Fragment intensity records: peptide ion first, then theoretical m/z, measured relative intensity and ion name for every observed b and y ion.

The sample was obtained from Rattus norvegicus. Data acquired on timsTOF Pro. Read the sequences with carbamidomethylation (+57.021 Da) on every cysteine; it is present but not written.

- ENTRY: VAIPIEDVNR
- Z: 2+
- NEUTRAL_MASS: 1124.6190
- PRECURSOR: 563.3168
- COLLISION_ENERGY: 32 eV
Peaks
289.162(306) (y2);
388.230(325) (y3);
503.257(178) (y4);
632.300(430) (y5);
745.384(352) (y6);
842.437(999) (y7);
955.521(380) (y8);
1026.558(271) (y9)

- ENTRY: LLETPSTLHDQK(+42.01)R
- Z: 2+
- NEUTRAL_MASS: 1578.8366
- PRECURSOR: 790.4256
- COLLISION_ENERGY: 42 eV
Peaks
356.218(465) (b3);
457.266(827) (b4);
473.283(999) (y3);
588.310(336) (y4);
725.369(612) (y5);
742.398(388) (b7);
838.453(362) (y6);
939.501(370) (y7);
992.541(95) (b9);
1026.533(413) (y8);
1107.568(164) (b10);
1123.585(637) (y9);
1224.633(327) (y10);
1353.676(344) (y11)

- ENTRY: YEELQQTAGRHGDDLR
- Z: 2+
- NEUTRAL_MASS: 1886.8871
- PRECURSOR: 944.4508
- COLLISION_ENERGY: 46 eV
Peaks
288.203(999) (y2);
293.113(709) (b2);
403.230(967) (y3);
422.156(685) (b3);
518.257(113) (y4);
535.240(532) (b4);
575.278(669) (y5);
663.298(564) (b5);
712.337(878) (y6);
791.357(491) (b6);
892.405(395) (b7);
925.460(677) (y8);
1225.603(226) (y11);
1313.623(145) (b11);
1485.672(524) (b13);
1595.788(306) (y14);
1600.699(411) (b14)

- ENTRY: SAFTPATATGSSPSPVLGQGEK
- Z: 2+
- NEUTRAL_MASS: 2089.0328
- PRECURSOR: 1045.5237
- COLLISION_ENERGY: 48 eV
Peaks
333.177(999) (y3);
407.193(736) (b4);
504.245(854) (b5);
518.257(409) (y5);
575.282(445) (b6);
631.341(82) (y6);
676.330(509) (b7);
827.462(372) (y8);
848.415(436) (b9);
905.436(336) (b10);
1011.547(173) (y10);
1079.500(363) (b12);
1098.579(345) (y11);
1176.553(354) (b13);
1185.611(336) (y12);
1242.632(527) (y13);
1263.585(82) (b14);
1343.680(118) (y14);
1414.717(427) (y15);
1515.765(236) (y16);
1683.855(209) (y18)

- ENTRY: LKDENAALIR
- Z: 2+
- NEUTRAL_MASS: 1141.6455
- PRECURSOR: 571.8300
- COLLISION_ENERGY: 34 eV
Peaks
288.203(367) (y2);
357.213(380) (b3);
401.287(306) (y3);
472.324(503) (y4);
543.361(347) (y5);
657.404(578) (y6);
671.336(340) (b6);
786.447(741) (y7);
901.474(999) (y8);
968.541(367) (b9);
1029.569(496) (y9)

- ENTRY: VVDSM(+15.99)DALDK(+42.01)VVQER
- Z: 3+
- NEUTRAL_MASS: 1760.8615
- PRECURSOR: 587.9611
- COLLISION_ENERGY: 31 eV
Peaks
314.171(112) (b3);
400.735(195) (y6++);
432.220(166) (y3);
514.790(147) (y8++);
531.289(999) (y4);
630.357(254) (y5);
663.265(238) (b6);
681.340(225) (y11++);
724.856(187) (y12++);
734.303(150) (b7);
800.462(228) (y6);
847.387(24) (b8);
915.489(27) (y7);
962.414(158) (b9);
1028.573(29) (y8);
1099.611(139) (y9);
1132.519(27) (b10);
1214.638(145) (y10)

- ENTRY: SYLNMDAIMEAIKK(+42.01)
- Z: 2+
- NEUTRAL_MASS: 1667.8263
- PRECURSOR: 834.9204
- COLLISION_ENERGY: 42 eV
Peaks
364.187(928) (b3);
430.302(999) (y3);
478.230(880) (b4);
501.340(797) (y4);
609.270(511) (b5);
630.382(666) (y5);
724.297(833) (b6);
761.423(987) (y6);
874.507(666) (y7);
908.418(511) (b8);
945.544(440) (y8);
1060.571(155) (y9);
1191.611(523) (y10);
1305.654(107) (y11)

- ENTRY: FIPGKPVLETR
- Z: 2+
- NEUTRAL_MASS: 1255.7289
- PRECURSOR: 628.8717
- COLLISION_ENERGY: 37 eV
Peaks
276.167(331) (y2);
415.234(331) (b4);
518.293(441) (y4);
714.414(960) (y6);
842.509(331) (y7);
899.531(162) (y8);
981.577(480) (b9);
996.584(999) (y9)

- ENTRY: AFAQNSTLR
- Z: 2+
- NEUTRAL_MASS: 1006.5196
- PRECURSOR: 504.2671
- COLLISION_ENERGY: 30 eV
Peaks
219.113(88) (b2);
290.150(119) (b3);
418.208(108) (b4);
590.326(445) (y5);
718.384(77) (y6);
789.421(999) (y7);
936.490(71) (y8)

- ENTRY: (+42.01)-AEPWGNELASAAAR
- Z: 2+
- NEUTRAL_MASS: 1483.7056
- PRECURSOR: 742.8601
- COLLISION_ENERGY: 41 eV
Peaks
340.150(441) (b3);
388.230(612) (y4);
475.262(729) (y5);
526.230(594) (b4);
546.299(873) (y6);
583.251(639) (b5);
659.383(882) (y7);
788.426(396) (y8);
826.337(189) (b7);
902.469(288) (y9);
939.421(549) (b8);
959.490(954) (y10);
1145.570(315) (y11);
1242.623(999) (y12)

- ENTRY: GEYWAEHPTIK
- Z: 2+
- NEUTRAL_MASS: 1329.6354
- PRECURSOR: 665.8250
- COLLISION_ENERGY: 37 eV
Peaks
350.135(489) (b3);
458.297(265) (y4);
536.214(530) (b4);
595.356(795) (y5);
607.251(673) (b5);
724.399(724) (y6);
736.294(510) (b6);
795.436(918) (y7);
873.353(418) (b7);
981.515(999) (y8);
1071.453(357) (b9);
1144.579(836) (y9)

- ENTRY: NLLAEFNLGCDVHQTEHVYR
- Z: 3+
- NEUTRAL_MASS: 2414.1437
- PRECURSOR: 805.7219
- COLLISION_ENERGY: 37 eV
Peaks
412.255(495) (b4);
574.310(364) (y4);
807.378(738) (y13++);
864.400(570) (y14++);
937.934(943) (y15++);
1002.455(570) (y16++);
1037.974(999) (y17++);
1094.516(392) (y18++);
1500.665(318) (y12)

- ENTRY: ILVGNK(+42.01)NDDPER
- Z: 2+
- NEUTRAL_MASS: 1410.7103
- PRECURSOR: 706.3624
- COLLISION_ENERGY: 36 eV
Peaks
227.175(538) (b2);
326.244(538) (b3);
401.214(999) (y3);
497.308(402) (b5);
516.241(378) (y4);
631.268(360) (y5);
667.414(236) (b6);
745.311(301) (y6);
915.417(396) (y7);
1011.511(319) (b9);
1029.460(414) (y8);
1086.481(367) (y9);
1185.549(201) (y10)

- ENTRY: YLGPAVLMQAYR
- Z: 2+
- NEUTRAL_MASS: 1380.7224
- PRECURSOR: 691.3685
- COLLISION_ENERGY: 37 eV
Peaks
277.155(300) (b2);
334.176(198) (b3);
338.182(137) (y2);
409.219(210) (y3);
431.229(66) (b4);
502.266(72) (b5);
537.278(360) (y4);
601.334(329) (b6);
668.318(999) (y5);
714.419(49) (b7);
781.403(954) (y6);
845.459(53) (b8);
880.471(761) (y7);
951.508(310) (y8);
973.518(56) (b9);
1044.555(72) (b10);
1048.561(263) (y9);
1105.582(402) (y10);
1218.666(109) (y11)